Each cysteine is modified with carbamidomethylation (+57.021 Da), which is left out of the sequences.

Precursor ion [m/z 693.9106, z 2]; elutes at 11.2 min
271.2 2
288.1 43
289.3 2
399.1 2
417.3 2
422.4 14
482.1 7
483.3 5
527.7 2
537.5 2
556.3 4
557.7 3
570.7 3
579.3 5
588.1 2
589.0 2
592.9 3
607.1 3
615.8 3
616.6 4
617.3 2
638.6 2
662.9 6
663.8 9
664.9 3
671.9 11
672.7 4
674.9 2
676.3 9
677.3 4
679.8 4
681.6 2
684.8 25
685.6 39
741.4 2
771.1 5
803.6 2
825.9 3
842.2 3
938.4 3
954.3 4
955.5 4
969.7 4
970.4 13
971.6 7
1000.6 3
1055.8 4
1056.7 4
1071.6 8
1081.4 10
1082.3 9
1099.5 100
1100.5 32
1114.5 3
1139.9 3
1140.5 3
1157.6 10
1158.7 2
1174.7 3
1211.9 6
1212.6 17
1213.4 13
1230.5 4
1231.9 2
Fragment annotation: 288.1 -> y2 +IR, 417.3 -> y3 +E, 422.4 -> y7 2+, 1174.7 -> y10 +TTE, 970.4 -> b9, 1099.5 -> b10 +E, 1212.6 -> b11 +I, 399.1 -> y3-H2O, 955.5 -> y8-NH3, 1157.6 -> y10-NH3, 1081.4 -> b10-H2O, 684.8 -> precursor-H2O 2+, 685.6 -> precursor-NH3 2+, 1100.5 -> b10 isotope, 1158.7 -> y10-NH3 isotope
Putative IDs:
- IVTTEARAKEIR (confident)
Formula: C59H107N19O19
Calculated monoisotopic mass: 1385.7991 Da
Bonds covered: 5 of 11
Species: Trichococcus patagoniensis
Order not shown by the fragments: I1-V2, T3-E5, A6-K9

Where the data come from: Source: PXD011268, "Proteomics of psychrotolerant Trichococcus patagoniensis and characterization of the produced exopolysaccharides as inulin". Source species: Trichococcus patagoniensis. Sample conditions: strain: DSM 18806T; material: cells; treatment: growth at 0 °C; extract: French press lysate, in-gel tryptic digest; fraction: gel slice d. The digest was prepared with trypsin. Tandem mass spectra were obtained on LTQ Orbitrap by means of CID fragmentation. Fragment masses are of low resolution, good to about 0.5 m/z.